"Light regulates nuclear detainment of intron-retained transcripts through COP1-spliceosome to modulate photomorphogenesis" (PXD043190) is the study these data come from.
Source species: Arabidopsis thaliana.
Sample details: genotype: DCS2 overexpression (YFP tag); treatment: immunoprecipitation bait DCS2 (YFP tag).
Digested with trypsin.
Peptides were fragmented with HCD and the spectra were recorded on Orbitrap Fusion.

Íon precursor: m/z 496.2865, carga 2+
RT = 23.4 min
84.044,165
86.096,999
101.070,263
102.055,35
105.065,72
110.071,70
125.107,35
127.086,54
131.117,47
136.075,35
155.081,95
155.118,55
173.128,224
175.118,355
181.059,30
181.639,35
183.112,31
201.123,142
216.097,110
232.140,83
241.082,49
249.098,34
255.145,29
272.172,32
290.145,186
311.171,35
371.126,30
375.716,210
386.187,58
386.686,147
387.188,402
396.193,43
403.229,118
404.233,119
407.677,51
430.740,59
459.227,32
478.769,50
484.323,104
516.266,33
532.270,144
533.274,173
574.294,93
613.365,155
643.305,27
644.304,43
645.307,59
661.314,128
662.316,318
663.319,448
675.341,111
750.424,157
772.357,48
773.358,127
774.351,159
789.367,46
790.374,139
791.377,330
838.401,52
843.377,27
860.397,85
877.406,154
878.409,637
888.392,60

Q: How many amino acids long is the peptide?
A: The peptide is 8 residues long.

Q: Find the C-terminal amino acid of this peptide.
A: The residue is arginine (R).

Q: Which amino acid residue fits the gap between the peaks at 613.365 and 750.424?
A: The gap equals 137.059 and corresponds to histidine (H), which has a residue mass of 137.059.

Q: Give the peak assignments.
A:
* 175.118 = y1+ +R
* 272.172 = y2+ +P
* 484.323 = y4+ +VL
* 613.365 = y5+ +E
* 750.424 = y6+ +H
* 375.716 = y6++
* 255.145 = y2-NH3+
* 430.740 = y7-H2O++
* 84.044 = imm. E-H2O
* 86.096 = imm. L/I
* 101.070 = imm. Q
* 102.055 = imm. E
* 110.071 = imm. H

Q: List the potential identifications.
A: LQHEVLPR
Probability correct: 98%

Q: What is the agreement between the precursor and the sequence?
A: The m/z should be 496.2878 in theory, so the error is -2.6 ppm.

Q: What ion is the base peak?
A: The m/z 86.096 peak is imm. L/I, meaning the immonium ion of leucine or isoleucine.

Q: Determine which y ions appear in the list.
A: y1, y2, y4, y5 and y6.